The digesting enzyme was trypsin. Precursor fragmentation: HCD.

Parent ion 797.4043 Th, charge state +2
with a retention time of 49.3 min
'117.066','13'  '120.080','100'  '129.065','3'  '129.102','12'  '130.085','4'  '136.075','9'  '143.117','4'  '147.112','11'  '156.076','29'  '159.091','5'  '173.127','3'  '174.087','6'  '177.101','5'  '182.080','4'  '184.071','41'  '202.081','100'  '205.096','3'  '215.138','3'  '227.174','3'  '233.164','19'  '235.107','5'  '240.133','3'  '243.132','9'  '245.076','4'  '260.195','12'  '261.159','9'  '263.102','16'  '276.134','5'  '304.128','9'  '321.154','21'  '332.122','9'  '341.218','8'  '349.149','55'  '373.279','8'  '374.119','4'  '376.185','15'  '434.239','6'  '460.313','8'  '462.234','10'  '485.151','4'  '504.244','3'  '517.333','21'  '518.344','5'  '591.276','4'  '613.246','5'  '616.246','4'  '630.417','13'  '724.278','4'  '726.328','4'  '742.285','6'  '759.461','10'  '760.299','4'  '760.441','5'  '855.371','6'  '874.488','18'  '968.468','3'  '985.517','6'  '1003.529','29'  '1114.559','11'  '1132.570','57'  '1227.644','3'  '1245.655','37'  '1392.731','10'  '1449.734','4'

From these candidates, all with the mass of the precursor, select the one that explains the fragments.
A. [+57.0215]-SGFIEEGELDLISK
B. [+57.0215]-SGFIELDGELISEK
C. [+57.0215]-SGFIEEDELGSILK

Option C, [+57.0215]-SGFIEEDELGSILK. Count of matched b and y ions: 12 for A, 10 for B and 17 for C.

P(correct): 0.90
Annotation:
147.11	y1
260.20	y2
373.28	y3
460.31	y4
517.33	y5
630.42	y6
759.46	y7
874.49	y8
1003.53	y9
1132.57	y10
1245.66	y11
1392.73	y12
1449.73	y13
202.08	b2
349.15	b3
462.23	b4
591.28	b5
129.10	y1-H2O
130.09	y1-NH3
985.52	y9-H2O
1114.56	y10-H2O
1227.64	y11-H2O
184.07	b2-H2O
117.07	a1
174.09	a2
321.15	a3
434.24	a4
177.10	internal GF-CO
205.10	internal GF
215.14	internal IE-CO
227.17	internal IL
233.16	internal FI-CO
243.13	internal IE
245.08	internal ED
261.16	internal FI
374.12	internal EED
120.08	immonium F